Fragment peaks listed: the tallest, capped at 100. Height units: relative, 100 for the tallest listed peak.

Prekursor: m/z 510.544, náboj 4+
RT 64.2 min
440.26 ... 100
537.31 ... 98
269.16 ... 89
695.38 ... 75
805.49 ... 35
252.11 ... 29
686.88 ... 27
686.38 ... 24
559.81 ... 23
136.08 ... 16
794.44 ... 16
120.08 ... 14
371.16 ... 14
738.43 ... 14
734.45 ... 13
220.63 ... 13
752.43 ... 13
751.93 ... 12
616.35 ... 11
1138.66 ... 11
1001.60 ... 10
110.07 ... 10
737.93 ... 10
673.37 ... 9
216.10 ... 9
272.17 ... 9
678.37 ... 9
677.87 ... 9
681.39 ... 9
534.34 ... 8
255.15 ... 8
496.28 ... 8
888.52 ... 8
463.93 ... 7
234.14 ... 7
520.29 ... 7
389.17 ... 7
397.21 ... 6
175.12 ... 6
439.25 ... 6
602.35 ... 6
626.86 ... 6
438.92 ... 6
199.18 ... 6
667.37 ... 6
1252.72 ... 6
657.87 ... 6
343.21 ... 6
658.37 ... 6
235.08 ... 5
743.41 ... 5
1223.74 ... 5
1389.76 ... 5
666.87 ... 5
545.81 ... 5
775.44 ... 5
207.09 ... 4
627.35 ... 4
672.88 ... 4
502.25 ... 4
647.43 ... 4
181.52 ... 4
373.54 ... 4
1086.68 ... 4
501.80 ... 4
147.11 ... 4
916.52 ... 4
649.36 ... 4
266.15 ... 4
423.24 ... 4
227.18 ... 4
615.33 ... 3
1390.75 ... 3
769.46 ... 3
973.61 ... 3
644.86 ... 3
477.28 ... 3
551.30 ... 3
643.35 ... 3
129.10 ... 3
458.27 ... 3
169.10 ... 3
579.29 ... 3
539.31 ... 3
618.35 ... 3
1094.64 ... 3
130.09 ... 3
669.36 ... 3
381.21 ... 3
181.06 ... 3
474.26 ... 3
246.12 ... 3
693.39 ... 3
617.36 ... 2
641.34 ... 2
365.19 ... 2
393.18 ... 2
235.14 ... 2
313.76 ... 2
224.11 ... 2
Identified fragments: 110.07 imm(H), 120.08 imm(F), 169.10 int. PA, 175.12 y1+, 199.18 int. LL-CO, 220.63 y4++, 224.11 a2+, 227.18 int. LL, 235.08 b2-NH3+, 252.11 b2+, 255.15 y2-NH3+, 266.15 int. PPA, 269.16 y5++, 272.17 y2+, 343.21 y3+, 365.19 int. NHL, 371.16 b3-H2O+, 373.54 b9+++, 389.17 b3+, 423.24 y4-NH3+, 440.26 y4+, 463.93 b12+++, 474.26 a4+, 502.25 b4+, 520.29 y5-NH3+, 537.31 y5+, 551.30 b9-NH3++, 559.81 b9++, 615.33 b5+, 616.35 b10++, 657.87 b11-H2O++, 658.37 b11-NH3++, 666.87 b11++, 667.37 b11++ isotope, 686.38 b12-H2O++, 686.88 b12-H2O++ isotope, 695.38 b12++, 743.41 b13-NH3++, 751.93 b13++, 752.43 b13++ isotope, 769.46 y14++, 1389.76 b12+
Possible identities:
* HNHLLGK(me3)FELTGIPPAPR (confidence 80%)
Precursor neutral mass: 2038.147 Da

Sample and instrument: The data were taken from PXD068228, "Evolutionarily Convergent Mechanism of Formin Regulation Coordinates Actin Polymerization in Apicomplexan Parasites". The sample was sourced from Toxoplasma gondii ME49. The sample: strain: ME49; extract: in-gel tryptic digest. Proteins were subjected to digestion with trypsin. Measured on Orbitrap Eclipse.